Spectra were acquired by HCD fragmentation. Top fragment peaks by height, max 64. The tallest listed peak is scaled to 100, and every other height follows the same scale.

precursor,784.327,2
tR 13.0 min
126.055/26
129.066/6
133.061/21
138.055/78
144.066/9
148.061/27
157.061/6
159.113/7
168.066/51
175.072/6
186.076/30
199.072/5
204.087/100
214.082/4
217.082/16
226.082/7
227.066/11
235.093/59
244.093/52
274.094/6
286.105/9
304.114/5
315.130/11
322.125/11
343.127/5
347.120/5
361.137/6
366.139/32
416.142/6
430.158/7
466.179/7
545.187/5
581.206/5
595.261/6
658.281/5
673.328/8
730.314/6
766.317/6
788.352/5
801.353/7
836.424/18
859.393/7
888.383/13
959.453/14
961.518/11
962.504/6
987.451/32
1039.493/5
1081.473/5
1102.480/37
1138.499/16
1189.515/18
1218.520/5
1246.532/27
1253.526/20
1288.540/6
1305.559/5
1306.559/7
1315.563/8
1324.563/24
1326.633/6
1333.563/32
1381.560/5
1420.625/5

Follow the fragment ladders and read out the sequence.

Given a precursor m/z of 784.327 and a charge of 2+, the neutral mass equals 1566.639 Da.

y series, read from the C-terminus, starting from water plus a proton (19.018):
y1 148.061: +129.043 = E
y2 235.093: +87.032 = S
y3 322.125: +87.032 = S
y5 466.179: +144.054 = a gap that could be G + S
y6 581.206: +115.027 = D
y? 1081.473: +500.267 = unidentified residues
y? 1138.499: +57.026 = G
y? 1253.526: +115.027 = D
y? 1324.563: +71.037 = A
Beyond the last y ion, up to the whole peptide (MH+): 243.08 = a gap that could be D + Q, or E + N, or G + W

Take a proton (1.007) as the start and read the b series from the N-terminus:
b2 244.093: +243.086 = a gap that could be D + Q, or E + N, or G + W
b3 315.130: +71.037 = A
b4 430.158: +115.028 = D
b? 730.314: +300.156 = unidentified residues
b? 801.353: +71.039 = A
b? 888.383: +87.030 = S
b? 987.451: +99.068 = V
b? 1102.480: +115.029 = D
b? 1189.515: +87.035 = S
b? 1246.532: +57.017 = G
b? 1333.563: +87.031 = S
End of the b ladder to MH+ - H2O: 216.07 = a gap that could be D + T, or E + S

Between the cleavages of b 730.314 and y 1081.473, by the precursor mass: 243.13 = a gap that could be D + K, or R + S

Result: [243.086 Da]ADG[243.13 Da]ASVDSGSSE, incomplete where a mass is shown.

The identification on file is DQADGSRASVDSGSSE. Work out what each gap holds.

Gap 243.086 -> DQ (243.086)
Gap 243.13 -> SR (243.133)
Its calculated mass is 1566.639 Da, and the precursor gives 1566.639.

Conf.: 0.99
Annotated peaks: 148.061 (y1) | 157.061 (int SS-18) | 175.072 (int SS) | 217.082 (y2-18) | 226.082 (b2-18) | 227.066 (b2-17) | 235.093 (y2) | 244.093 (b2) | 304.114 (y3-18) | 315.130 (b3) | 322.125 (y3) | 347.120 (int DSGS) | 361.137 (y4-18) | 430.158 (b4) | 466.179 (y5) | 581.206 (y6) | 595.261 (b12^2) | 658.281 (b14-18^2) | 730.314 (b7) | 801.353 (b8) | 888.383 (b9) | 959.453 (a10) | 987.451 (b10) | 1081.473 (y11) | 1102.480 (b11) | 1138.499 (y12) | 1189.515 (b12) | 1246.532 (b13) | 1253.526 (y13) | 1306.559 (y14-18) | 1315.563 (b14-18) | 1324.563 (y14) | 1333.563 (b14)